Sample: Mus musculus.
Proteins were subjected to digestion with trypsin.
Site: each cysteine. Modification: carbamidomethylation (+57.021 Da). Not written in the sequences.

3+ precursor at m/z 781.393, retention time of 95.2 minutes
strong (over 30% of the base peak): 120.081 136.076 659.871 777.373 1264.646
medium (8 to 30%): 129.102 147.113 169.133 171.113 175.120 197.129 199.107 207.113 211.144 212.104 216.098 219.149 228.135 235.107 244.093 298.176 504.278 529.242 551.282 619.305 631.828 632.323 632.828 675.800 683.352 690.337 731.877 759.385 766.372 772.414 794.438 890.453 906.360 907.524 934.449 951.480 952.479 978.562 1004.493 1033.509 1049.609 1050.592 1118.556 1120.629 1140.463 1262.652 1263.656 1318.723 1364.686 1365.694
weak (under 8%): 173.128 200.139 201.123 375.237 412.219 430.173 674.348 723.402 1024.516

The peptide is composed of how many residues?
The peptide has 21 residues.

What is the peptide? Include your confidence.
1. YAFGQEKTVSLNNLSADEVTR (secure, 99%)

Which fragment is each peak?
120.081 -> F immonium | 136.076 -> Y immonium | 175.120 -> y1 | 207.113 -> a2 | 235.107 -> b2 | 375.237 -> y3 | 504.278 -> y4 | 619.305 -> y5 | 690.337 -> y6 | 777.373 -> y7 | 890.453 -> y8 | 952.479 -> y17^2 | 1004.493 -> y9 | 1024.516 -> b9 | 1118.556 -> y10

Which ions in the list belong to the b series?
b2 and b9.

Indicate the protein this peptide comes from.
NADH dehydrogenase [ubiquinone] 1 alpha subcomplex subunit 2 (Ndufa2, Q9CQ75), residues 69 to 89.